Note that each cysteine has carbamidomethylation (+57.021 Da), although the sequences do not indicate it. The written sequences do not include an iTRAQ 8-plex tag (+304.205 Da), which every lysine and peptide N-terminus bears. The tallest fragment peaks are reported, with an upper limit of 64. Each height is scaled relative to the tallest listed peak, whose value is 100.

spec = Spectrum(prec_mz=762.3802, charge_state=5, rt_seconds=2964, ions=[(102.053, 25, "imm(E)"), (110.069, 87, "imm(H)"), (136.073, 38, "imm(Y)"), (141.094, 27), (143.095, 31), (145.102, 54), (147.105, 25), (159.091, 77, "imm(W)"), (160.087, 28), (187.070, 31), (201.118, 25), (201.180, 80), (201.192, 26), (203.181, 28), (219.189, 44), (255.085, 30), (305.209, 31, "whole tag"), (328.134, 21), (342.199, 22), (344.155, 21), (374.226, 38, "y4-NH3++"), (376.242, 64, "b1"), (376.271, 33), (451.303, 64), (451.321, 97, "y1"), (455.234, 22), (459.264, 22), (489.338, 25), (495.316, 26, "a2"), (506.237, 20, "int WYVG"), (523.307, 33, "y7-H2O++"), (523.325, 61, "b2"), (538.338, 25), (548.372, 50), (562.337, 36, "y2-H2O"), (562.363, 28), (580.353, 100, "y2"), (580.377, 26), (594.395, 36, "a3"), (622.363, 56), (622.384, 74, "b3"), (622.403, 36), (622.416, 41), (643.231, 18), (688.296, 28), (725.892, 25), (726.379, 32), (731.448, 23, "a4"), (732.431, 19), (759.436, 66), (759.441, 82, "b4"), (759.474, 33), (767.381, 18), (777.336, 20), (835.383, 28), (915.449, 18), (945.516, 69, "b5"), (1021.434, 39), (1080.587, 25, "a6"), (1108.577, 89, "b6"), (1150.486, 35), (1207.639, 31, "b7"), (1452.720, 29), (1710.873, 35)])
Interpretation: AFVHWYVGEGMEEGEFSEAREDLAALEK
ID confidence: probable
Not ruled out: none in contention
Mods: only the fixed ones
Molecular formula: C157[13C]14H255N41[15N]2O53S
Theoretical neutral mass: 3806.8711 Da
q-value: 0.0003
Measured neutral mass: 3806.865 Da
Order not shown by the fragments: G8-L26

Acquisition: Taxon: Arachis hypogaea. Enzyme: trypsin. Run on TripleTOF 5600.